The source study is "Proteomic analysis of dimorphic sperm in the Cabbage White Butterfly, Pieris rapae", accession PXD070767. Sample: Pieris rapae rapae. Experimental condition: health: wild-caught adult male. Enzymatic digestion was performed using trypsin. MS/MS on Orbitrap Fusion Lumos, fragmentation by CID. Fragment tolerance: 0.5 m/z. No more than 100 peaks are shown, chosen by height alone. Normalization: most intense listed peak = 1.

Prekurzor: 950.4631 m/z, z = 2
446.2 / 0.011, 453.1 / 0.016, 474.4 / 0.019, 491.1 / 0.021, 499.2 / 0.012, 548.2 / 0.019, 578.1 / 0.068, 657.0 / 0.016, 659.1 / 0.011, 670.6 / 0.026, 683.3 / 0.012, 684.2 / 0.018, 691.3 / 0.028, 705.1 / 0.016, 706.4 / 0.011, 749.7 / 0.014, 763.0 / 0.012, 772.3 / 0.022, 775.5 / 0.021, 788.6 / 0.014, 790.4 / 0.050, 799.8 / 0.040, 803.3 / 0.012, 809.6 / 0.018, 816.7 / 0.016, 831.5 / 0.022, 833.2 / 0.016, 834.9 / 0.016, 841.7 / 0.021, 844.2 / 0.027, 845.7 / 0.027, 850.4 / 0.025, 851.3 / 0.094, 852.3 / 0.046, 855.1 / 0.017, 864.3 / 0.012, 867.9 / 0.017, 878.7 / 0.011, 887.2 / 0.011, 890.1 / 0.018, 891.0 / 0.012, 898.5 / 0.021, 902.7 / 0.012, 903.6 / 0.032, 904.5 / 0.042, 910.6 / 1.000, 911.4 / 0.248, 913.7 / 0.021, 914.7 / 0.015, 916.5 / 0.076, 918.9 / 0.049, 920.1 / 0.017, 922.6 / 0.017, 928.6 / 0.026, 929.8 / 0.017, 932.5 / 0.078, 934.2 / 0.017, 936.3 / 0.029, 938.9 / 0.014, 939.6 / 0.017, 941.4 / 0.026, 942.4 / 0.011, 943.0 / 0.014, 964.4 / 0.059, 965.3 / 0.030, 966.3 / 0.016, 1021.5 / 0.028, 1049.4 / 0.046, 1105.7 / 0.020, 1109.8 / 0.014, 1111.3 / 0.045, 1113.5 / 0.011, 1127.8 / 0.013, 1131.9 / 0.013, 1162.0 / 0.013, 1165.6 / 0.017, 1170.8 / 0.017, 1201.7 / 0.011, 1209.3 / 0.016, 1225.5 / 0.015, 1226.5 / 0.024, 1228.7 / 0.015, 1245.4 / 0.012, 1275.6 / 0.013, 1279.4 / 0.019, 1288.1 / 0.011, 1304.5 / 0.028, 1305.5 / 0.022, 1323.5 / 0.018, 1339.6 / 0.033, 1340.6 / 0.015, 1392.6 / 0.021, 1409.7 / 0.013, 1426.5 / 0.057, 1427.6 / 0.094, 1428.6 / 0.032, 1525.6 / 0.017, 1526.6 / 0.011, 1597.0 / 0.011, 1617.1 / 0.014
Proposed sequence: FGVAVSNNFIC(cam)LSQMGR [secure, 99%]
Precursor mass error: -0.8 ppm | Neutral mass: 1898.912 Da | Order not fixed by the main ion series: F1-V5, Q14-R17
Fragment matches:
- y4, 491.1
- y5, 578.1
- y6, 691.3
- b8-NH3, 772.3
- y7, 851.3
- y7 13C, 852.3
- b9, 936.3
- precursor-H2O(2+), 941.4
- y8, 964.4
- y8 13C, 965.3
- a10, 1021.5
- b10, 1049.4
- y9, 1111.3
- b12-H2O, 1304.5
- y11, 1339.6
- y11 13C, 1340.6
- b13-NH3, 1392.6
- y12, 1426.5